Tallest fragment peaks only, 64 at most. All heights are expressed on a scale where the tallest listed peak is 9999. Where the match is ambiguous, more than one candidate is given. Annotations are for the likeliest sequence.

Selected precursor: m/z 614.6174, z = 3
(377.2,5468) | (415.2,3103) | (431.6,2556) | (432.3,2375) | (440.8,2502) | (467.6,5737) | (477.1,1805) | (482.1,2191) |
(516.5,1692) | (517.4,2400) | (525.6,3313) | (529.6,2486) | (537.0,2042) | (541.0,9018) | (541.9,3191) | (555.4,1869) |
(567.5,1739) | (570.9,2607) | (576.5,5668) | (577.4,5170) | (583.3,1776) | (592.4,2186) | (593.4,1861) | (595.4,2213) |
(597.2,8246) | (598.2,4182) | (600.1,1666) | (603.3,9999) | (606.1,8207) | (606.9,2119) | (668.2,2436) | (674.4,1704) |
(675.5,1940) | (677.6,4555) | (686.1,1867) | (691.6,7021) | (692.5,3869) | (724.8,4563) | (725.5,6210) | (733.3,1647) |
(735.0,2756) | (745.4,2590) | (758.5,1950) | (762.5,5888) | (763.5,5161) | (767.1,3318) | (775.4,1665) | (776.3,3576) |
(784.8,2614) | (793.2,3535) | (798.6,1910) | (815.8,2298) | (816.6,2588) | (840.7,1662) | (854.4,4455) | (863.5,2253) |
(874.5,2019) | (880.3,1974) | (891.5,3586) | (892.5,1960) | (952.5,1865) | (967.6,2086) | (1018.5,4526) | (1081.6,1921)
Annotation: b10(2+) (541.0), y6 (691.6), y7 (762.5), b11(2+) (576.5), y3 (377.2), y5 (577.4), y6+i (692.5), y8 (891.5), y10(2+) (525.6), y7-NH3 (745.4), b8(2+) (440.8), y9(2+) (482.1), y8-NH3 (874.5), y8+i (892.5), b11-H2O(2+) (567.5), y6-NH3 (674.4), y15(2+) or b7-H2O (775.4), b14(2+) (733.3)
Candidates, best first:
1) YENSADLSAEANSITEK [99%]
PTMs: none | Elemental formula: C76H120N20O33 | Calculated monoisotopic mass: 1840.8327 Da | Intensity explained: 31% | Cleavages seen: 7 of 16 | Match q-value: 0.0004 | Observed mass: 1840.830 Da | Residues whose order the peaks leave open: Y1-L7, S13-I14, T15-K17

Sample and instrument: Biological source: Clostridioides difficile 050-P50-2011. Sample details: material: cells (cytoplasmic proteome); genotype: wild type; treatment: high iron; dose: 15 µM iron; time: exponential growth phase; medium: Clostridium difficile minimal medium (CDMM). For digestion, trypsin was used. Fragmentation by CID; spectra measured on LTQ Orbitrap Elite. Fragments were measured at unit resolution, so match them within 0.5 m/z.